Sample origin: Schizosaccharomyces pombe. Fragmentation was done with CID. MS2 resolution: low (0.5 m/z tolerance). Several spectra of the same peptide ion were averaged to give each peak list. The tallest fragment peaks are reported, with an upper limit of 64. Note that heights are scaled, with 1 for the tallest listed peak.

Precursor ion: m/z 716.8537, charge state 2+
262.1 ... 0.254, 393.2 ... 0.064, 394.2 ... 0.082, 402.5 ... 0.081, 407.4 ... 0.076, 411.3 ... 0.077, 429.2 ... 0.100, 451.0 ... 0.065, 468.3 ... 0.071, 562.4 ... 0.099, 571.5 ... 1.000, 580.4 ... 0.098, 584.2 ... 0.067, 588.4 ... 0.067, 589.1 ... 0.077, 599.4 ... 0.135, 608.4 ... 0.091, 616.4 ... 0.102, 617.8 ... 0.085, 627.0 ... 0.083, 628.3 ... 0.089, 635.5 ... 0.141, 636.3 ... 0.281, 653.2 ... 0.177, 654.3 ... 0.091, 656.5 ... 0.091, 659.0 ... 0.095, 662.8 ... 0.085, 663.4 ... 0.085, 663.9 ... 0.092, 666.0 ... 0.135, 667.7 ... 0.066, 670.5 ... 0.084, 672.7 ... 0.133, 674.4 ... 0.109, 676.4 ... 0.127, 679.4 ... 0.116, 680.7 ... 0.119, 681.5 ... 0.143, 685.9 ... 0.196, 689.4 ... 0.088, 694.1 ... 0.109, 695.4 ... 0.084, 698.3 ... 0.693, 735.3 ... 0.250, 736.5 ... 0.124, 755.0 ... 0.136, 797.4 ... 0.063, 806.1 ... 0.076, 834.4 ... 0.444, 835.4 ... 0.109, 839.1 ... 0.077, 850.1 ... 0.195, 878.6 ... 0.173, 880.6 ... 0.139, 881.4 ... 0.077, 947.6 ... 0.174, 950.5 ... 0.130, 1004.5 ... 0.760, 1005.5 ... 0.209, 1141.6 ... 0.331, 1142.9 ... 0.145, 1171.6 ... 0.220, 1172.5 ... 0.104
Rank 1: YQHGIVVC(+57.02)VDSR [confident, 99%]
Mods: carbamidomethylation on C8 | Formula: C61H97N19O19S | Calculated mass: 1431.6929 Da | Cleavages seen: 8 of 11 | Protein: Probable proteasome subunit beta type-5 (pts1, P30655)
Explained peaks:
mz,ion
262.1,y2
636.3,y5
735.3,y6
834.4,y7
947.6,y8
1004.5,y9
1141.6,y10
571.5,y10²⁺
635.5,y11²⁺
429.2,b3
599.4,b5
698.3,b6
797.4,b7
1171.6,b10
411.3,b3-H2O
468.3,b4-H2O
835.4,y7 M+1
1005.5,y9 M+1
1172.5,b10 M+1